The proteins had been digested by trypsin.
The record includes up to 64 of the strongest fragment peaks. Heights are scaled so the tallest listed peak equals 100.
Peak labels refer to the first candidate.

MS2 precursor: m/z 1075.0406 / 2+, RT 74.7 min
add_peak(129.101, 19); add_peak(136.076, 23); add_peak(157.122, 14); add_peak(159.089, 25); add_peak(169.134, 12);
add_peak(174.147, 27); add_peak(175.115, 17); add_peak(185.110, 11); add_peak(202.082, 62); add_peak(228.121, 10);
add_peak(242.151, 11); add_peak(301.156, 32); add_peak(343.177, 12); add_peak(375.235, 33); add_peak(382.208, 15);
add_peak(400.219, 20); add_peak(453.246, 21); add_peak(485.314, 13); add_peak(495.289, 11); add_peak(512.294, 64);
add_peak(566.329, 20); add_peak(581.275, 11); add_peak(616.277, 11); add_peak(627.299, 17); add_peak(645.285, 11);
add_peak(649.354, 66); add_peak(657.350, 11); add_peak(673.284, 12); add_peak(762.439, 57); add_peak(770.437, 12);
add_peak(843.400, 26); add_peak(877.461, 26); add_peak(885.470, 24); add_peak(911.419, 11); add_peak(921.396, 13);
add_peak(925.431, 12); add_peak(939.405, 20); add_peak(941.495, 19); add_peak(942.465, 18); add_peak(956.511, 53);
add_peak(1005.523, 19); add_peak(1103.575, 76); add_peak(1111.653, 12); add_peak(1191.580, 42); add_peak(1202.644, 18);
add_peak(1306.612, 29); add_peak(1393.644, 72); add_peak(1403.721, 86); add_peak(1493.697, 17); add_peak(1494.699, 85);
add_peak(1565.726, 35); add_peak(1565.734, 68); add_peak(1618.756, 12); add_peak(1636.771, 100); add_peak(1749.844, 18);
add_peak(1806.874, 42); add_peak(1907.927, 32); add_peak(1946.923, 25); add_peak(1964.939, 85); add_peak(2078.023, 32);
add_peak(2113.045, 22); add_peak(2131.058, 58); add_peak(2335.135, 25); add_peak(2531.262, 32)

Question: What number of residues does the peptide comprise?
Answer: Length: 21 residues.

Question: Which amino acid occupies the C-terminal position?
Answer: R, arginine.

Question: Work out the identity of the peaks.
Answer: 375.235 -> y3 +SIR, 512.294 -> y4 +H, 649.354 -> y5 +H, 762.439 -> y6 +I, 877.461 -> y7 +D, 1005.523 -> y8 +Q, 1191.580 -> y10 +DA, 1306.612 -> y11 +D, 1393.644 -> y12 +S, 1494.699 -> y13 +T, 1565.734 -> y14 +A, 1636.771 -> y15 +A, 1749.844 -> y16 +L, 1806.874 -> y17 +G, 1907.927 -> y18 +T, 1964.939 -> y19 +G, 2078.023 -> y20 +I, 242.151 -> b3 +AIG, 400.219 -> b5 +TG, 1618.756 -> y15-H2O, 1946.923 -> y19-H2O, 382.208 -> b5-H2O, 495.289 -> b6-H2O, 566.329 -> b7-H2O

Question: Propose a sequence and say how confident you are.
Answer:
1) AIGTGLAATSDDAQDIHHSIR (confidence 0.99)

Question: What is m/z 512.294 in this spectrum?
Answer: m/z 512.294 is due to y4, that is, the last 4 residues (HSIR), charge 1+.